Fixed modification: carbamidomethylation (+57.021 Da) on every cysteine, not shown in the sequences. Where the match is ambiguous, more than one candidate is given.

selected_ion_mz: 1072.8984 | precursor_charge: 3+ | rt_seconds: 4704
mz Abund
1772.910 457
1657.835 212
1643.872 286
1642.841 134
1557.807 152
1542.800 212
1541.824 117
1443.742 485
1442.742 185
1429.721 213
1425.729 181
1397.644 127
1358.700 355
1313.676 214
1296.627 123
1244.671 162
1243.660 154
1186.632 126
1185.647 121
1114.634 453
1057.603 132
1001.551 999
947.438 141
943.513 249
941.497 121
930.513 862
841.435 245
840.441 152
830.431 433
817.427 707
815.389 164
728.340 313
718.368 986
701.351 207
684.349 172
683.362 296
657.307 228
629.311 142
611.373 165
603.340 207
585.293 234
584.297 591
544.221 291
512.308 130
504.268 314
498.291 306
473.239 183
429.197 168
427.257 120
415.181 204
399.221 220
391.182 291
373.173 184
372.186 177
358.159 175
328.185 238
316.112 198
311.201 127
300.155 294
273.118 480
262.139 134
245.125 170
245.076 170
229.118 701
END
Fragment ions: 262.139 -> y2, 391.182 -> y3, 504.268 -> y4, 603.340 -> y5, 718.368 -> y6, 817.427 -> y7, 930.513 -> y8, 1001.551 -> y9, 1114.634 -> y10, 1243.660 -> y11, 1358.700 -> y12, 1429.721 -> y13, 1542.800 -> y14, 1657.835 -> y15, 373.173 -> y3-H2O, 1541.824 -> b16-H2O, 300.155 -> internal DLA, 316.112 -> internal ADE, 328.185 -> internal LVD, 358.159 -> internal DEL, 399.221 -> internal ALVD, 415.181 -> internal DLAD, 427.257 -> internal ELAL, 429.197 -> internal LADE, 1244.671 -> y11 13C
Rank 1: GVGAVGMACAISILMKDLADELALVDVIEDK
ID confidence: probable, 90%
Elemental formula: C139H238N34O46S3
Calculated monoisotopic mass: 3215.6492 Da
Protein match: L-lactate dehydrogenase A chain (LDHA, P00338)
Location: 27-57
Species: Homo sapiens

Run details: Organism(s): Homo sapiens. Note that fragmentation was by HCD.